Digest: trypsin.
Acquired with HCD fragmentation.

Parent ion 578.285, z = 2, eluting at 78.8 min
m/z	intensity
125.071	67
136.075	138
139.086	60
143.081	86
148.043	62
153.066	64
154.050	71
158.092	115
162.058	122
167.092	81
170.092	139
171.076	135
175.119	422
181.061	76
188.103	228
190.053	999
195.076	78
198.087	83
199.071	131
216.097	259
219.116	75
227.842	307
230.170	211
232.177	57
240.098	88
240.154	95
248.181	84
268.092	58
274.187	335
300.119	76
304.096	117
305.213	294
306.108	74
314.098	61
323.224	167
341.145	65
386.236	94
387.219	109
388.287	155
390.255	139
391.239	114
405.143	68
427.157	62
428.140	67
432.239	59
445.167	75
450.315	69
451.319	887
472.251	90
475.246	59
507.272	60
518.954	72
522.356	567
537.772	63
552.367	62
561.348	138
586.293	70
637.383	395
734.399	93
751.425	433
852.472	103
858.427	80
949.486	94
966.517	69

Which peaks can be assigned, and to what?
y1 451.319, y2 522.356, y3 637.383, y4 751.425, y5 852.472, y6 966.517, b1 190.053, b2 304.096, b3 405.143, y4-NH3 734.399, y6-NH3 949.486, y6-NH3^2+ 475.246, b2-CH4SO 240.098, b3-CH4SO 341.145, a1 162.058, int NT-CO 188.103, int NT-H2O 198.087, int NT 216.097, int NTND 445.167, tag ion 305.213

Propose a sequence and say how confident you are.
[Acetyl]-M[Oxidation]NTNDAK[TMTpro]
Conf.: very high, 99%
Other possibilities: none

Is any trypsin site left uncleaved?
Missed cleavages: none.

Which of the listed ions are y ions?
y1, y2, y3, y4, y5 and y6.

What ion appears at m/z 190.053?
For m/z 190.053, the assignment is b1: the first residue (M), charge 1+.